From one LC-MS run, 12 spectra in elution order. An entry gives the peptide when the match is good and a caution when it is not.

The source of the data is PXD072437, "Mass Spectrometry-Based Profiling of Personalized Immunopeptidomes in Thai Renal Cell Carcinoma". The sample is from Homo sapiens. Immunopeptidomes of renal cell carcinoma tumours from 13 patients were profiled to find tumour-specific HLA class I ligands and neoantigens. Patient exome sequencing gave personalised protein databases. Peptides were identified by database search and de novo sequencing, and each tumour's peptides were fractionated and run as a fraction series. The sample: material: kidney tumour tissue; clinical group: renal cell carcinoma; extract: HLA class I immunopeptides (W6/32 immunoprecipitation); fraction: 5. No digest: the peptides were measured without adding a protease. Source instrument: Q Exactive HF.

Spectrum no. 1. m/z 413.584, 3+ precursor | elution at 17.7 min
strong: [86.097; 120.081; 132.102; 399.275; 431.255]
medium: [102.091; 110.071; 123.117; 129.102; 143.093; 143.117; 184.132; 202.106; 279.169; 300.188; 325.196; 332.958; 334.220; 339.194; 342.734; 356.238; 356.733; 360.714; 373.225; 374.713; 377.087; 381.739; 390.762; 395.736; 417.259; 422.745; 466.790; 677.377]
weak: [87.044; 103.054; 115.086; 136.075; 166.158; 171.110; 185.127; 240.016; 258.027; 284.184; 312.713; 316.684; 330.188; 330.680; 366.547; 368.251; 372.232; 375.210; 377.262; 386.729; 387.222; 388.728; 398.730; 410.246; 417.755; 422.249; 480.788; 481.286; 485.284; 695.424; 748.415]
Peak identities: 120.081 immonium F, 86.097 immonium L/I, 431.255 b8²⁺, 132.102 y1, 395.736 b7²⁺, 110.071 immonium H, 339.194 b6²⁺, 677.377 b6, 279.169 y2, 325.196 RPA internal, 143.117 AV-CO internal, 422.745 b8-NH3²⁺, 481.286 b9²⁺ 13C, 480.788 b9²⁺, 387.222 b7-NH3²⁺, 330.680 b6-NH3²⁺, 185.127 LA internal, 386.729 b7-H2O²⁺, 330.188 b6-H2O²⁺, 171.110 AV internal, 422.249 b8-H2O²⁺, 372.232 b3
Best match: KSRPAHLAVFL
Probability: 0.99
Share of listed intensity explained: 53%; Bond coverage: 6 of 10; Precursor neutral mass: 1237.730 Da; Order not fixed by the main ion series: K1-R3, P4-H6

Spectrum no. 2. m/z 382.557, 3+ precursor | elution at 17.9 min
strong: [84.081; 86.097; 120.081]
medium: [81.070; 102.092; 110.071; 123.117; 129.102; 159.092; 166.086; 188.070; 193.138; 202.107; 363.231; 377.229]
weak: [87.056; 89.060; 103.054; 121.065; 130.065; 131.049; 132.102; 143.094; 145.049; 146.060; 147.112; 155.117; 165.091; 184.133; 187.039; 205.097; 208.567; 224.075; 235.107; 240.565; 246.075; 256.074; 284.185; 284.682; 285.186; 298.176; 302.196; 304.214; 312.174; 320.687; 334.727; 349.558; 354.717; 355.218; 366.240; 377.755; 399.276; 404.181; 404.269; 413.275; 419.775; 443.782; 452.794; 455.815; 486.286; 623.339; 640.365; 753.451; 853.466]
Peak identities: 120.081 immonium F, 86.097 immonium L/I, 84.081 immonium K-NH3, 166.086 y1, 110.071 immonium H, 377.229 b6²⁺, 320.687 b5²⁺, 312.174 b5-NH3²⁺, 87.056 immonium N, 623.339 b5-NH3, 486.286 b4-NH3, 640.365 b5, 753.451 b6
Best match: KAFRHILNF
Probability: 0.90
Share of listed intensity explained: 54%; Bond coverage: 3 of 8; Precursor neutral mass: 1144.649 Da; Order not fixed by the main ion series: K1-H5, L7-N8

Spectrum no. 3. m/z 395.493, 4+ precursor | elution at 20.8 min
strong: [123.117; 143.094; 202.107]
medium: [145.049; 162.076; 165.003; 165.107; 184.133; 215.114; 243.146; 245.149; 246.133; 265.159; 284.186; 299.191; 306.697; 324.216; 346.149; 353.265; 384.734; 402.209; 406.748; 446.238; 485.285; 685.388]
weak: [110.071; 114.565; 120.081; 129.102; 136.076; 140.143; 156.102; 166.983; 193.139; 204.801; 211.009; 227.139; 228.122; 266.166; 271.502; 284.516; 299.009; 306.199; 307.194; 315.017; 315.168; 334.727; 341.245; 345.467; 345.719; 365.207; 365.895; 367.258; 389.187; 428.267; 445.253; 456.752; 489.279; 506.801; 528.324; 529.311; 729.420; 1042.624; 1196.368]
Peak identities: none
Best match: no reliable match
Precursor neutral mass: 1577.943 Da

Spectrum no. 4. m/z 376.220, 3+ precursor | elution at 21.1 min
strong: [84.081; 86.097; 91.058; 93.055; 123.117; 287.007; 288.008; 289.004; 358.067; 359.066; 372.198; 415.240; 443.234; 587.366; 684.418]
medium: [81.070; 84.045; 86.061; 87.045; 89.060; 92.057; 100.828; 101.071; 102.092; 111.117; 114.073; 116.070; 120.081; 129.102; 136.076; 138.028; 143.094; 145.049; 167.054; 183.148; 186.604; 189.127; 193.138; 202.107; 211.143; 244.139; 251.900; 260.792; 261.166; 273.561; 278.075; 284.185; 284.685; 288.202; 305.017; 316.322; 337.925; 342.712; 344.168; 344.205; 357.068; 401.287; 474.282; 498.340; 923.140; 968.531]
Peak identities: 86.097 immonium L/I, 372.198 b3, 443.234 b4, 415.240 a4, 587.366 y4, 684.418 y5, 474.282 y3, 84.045 immonium Q-NH3, 344.205 a3, 344.168 y2-NH3, 244.139 b2, 342.712 y5²⁺, 101.071 immonium Q, 186.604 b3²⁺
Best match: RSQAPLLRW
Probability: 0.99
Share of listed intensity explained: 29%; Bond coverage: 5 of 8; Precursor neutral mass: 1125.638 Da; Order not fixed by the main ion series: R1-S2, L7-W9

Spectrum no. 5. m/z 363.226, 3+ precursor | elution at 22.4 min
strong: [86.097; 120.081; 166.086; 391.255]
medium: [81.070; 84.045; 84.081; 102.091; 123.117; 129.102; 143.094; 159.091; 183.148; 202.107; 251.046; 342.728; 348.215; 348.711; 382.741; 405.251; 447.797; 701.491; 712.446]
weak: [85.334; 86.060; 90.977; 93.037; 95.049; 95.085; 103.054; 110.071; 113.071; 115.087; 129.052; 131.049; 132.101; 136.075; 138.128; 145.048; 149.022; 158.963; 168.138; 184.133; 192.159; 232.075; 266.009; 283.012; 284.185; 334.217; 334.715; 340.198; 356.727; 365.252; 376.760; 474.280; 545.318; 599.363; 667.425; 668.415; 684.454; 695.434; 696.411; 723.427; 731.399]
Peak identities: 120.081 b2-NH3²⁺, 86.097 immonium L/I, 166.086 y1, 84.081 immonium K-NH3, 348.215 b6-NH3²⁺, 712.446 b6, 405.251 b7²⁺, 684.454 a6, 599.363 b5, 356.727 b6²⁺
Best match: RVKTNLPIF
Probability: 0.90
Share of listed intensity explained: 46%; Bond coverage: 4 of 8; Precursor neutral mass: 1086.656 Da; Order not fixed by the main ion series: R1-N5

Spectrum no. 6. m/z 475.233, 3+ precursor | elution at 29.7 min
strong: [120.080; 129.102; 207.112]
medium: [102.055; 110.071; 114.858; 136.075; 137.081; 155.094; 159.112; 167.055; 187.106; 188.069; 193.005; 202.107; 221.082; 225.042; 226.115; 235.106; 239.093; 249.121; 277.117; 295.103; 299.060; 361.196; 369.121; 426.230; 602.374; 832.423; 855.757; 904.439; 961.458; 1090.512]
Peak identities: 120.080 immonium F, 159.112 a2, 1090.512 y8, 961.458 y7, 602.374 y4, 102.055 immonium E, 361.196 y2, 832.423 y6, 187.106 b2
Best match: VSFEEDDKIRW
Probability: 0.99
Share of listed intensity explained: 39%; Bond coverage: 6 of 10; Precursor neutral mass: 1422.677 Da; Order not fixed by the main ion series: V1-S2, K8-I9, R10-W11

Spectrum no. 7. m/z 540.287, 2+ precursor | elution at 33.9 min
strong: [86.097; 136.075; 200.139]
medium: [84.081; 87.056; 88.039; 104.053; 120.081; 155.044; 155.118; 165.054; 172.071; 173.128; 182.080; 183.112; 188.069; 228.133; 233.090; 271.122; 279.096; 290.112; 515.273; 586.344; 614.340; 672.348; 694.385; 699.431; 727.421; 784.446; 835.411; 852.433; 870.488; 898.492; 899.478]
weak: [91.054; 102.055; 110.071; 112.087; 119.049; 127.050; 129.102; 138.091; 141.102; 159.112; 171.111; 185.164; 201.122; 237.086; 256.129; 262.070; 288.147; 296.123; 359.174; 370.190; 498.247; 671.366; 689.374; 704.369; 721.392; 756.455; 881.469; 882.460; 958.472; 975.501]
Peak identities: 136.075 immonium Y, 86.097 immonium L/I, 200.139 a2, 182.080 y1, 852.433 y7, 87.056 a1, 515.273 b4, 898.492 b8, 172.071 GN internal, 228.133 b2, 784.446 b7, 699.431 a6, 835.411 y7-NH3, 614.340 b5, 586.344 a5, 727.421 b6, 104.053 immonium M, 279.096 y2-NH3, 870.488 a8, 721.392 y6, 296.123 y2, 498.247 b4-NH3, 704.369 y6-NH3, 171.111 LG internal, 881.469 b8-NH3, 756.455 a7, 112.087 immonium R-NH3, 288.147 MR internal, 359.174 b3
Best match: NLMRVLGNY
Probability: 0.99
Share of listed intensity explained: 66%; Bond coverage: 7 of 8; Precursor neutral mass: 1078.559 Da; Order not fixed by the main ion series: N1-L2

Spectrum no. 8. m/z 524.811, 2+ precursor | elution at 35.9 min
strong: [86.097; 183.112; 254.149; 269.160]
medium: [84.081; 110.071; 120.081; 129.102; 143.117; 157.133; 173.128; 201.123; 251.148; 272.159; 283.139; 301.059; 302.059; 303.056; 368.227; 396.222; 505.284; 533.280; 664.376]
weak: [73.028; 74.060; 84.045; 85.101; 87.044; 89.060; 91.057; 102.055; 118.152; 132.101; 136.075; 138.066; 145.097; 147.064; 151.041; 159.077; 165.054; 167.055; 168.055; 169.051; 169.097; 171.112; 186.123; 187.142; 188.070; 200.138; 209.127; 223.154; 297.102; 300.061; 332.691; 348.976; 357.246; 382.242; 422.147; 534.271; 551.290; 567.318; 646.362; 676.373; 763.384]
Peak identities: 86.097 immonium L/I, 254.149 b3-H2O, 183.112 b2-H2O, 269.160 y2, 283.139 PAN internal, 664.376 y6, 110.071 immonium H, 173.128 a2, 272.159 b3, 201.123 b2, 396.222 IPAN internal, 533.280 PANIH internal, 251.148 y2-H2O, 332.691 y6²⁺, 567.318 y5, 132.101 y1, 382.242 y3, 159.077 SA internal, 169.097 PA internal
Best match: ISAIPANIHI
Probability: 0.99
Share of listed intensity explained: 67%; Bond coverage: 7 of 9; Precursor neutral mass: 1047.607 Da; Order not fixed by the main ion series: I1-S2, A6-N7

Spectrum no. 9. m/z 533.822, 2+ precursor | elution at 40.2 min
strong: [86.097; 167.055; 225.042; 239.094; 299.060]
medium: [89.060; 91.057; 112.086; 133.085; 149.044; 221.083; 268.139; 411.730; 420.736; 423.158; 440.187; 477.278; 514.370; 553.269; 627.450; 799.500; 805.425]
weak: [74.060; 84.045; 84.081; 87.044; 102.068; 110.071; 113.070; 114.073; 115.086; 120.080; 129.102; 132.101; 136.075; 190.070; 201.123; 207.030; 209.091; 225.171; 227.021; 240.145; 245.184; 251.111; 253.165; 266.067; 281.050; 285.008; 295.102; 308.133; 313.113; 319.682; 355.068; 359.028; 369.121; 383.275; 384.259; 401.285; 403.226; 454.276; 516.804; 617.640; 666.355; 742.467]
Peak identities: 86.097 immonium L/I, 440.187 b4, 411.730 b7²⁺, 553.269 b5, 805.425 b7-NH3, 627.450 y5, 268.139 b2, 799.500 y7, 514.370 y4, 423.158 b4-NH3, 112.086 immonium R-NH3, 401.285 y3, 132.101 y1, 666.355 b6, 84.045 a1, 240.145 a2, 245.184 y2, 251.111 b2-NH3, 384.259 y3-NH3, 383.275 y3-H2O, 308.133 b3-NH3
Best match: [Gln->pyro-Glu]-QRGDLIRIL
Probability: 0.99
Share of listed intensity explained: 26%; Bond coverage: 6 of 8; Precursor neutral mass: 1065.629 Da; Order not fixed by the main ion series: Q1-R2, G3-D4

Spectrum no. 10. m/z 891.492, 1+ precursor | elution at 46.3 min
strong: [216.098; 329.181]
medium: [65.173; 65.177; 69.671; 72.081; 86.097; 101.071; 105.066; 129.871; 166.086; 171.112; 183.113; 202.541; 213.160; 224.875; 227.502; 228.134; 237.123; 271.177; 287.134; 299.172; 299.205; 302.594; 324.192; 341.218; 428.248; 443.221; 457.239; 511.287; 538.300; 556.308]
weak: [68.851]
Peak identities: 216.098 b2, 329.181 b3, 228.134 VAG internal, 72.081 immonium V, 341.218 QLV internal, 299.172 AGVA internal, 538.300 b6-H2O, 213.160 LV internal, 556.308 b6, 101.071 immonium Q, 171.112 VA internal, 86.097 immonium L/I, 237.123 y2, 166.086 y1, 428.248 b4
Best match: SQLVAGVAF
Probability: 0.99
Share of listed intensity explained: 68%; Bond coverage: 6 of 8; Precursor neutral mass: 890.485 Da; Order not fixed by the main ion series: S1-Q2, A5-G6

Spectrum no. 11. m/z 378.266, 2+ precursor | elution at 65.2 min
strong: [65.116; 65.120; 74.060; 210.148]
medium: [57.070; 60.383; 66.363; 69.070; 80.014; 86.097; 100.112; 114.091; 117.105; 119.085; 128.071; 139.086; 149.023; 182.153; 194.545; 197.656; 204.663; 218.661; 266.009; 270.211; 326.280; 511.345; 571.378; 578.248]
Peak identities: none
Best match: none found
Precursor neutral mass: 754.517 Da

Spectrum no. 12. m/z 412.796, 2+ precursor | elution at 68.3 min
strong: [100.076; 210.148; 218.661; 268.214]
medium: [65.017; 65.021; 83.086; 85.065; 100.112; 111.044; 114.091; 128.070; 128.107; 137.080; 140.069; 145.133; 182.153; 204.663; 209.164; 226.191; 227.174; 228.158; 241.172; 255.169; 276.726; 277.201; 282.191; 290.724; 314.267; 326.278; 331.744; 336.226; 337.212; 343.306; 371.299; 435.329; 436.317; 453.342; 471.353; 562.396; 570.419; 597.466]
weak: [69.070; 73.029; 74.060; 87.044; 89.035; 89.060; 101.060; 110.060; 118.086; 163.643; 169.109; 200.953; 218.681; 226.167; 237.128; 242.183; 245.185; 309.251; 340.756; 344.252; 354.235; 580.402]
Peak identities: none
Best match: unidentified
Precursor neutral mass: 823.577 Da